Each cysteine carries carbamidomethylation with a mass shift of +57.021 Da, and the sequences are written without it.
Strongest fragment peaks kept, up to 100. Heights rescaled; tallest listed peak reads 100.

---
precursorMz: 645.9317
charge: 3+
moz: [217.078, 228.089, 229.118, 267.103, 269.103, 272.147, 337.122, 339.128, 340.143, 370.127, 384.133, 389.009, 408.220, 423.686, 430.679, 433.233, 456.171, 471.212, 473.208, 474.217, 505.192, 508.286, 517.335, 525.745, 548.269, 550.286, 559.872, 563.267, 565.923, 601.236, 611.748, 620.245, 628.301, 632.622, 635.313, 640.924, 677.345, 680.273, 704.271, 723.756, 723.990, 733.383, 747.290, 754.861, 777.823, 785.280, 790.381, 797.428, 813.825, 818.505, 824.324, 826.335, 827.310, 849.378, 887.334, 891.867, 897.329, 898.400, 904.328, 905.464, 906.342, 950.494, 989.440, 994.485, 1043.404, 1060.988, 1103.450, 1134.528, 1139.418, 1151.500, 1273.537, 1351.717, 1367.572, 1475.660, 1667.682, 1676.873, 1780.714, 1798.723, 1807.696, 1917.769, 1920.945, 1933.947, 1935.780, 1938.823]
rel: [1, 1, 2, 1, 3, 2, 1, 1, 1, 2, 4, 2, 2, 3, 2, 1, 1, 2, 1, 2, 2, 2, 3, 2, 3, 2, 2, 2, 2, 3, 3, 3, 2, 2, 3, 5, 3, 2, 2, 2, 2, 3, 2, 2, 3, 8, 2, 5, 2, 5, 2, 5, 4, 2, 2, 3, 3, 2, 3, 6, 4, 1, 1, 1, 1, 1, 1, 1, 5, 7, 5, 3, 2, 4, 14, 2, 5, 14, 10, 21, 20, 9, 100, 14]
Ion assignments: nothing assigned
Call: unknown
Precursor neutral mass: 1934.773 Da

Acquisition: The material is from Mus musculus. Recorded for this sample: material: sperm from caudal epididymis; time: 8 weeks old; multiplexed genotypes: Tmem232 knockout and wild type. Cleavage enzyme: trypsin. Acquired on timsTOF Pro. These are deconvoluted peaks, so an ion of higher charge, the precursor included, can appear at its 1+ m/z.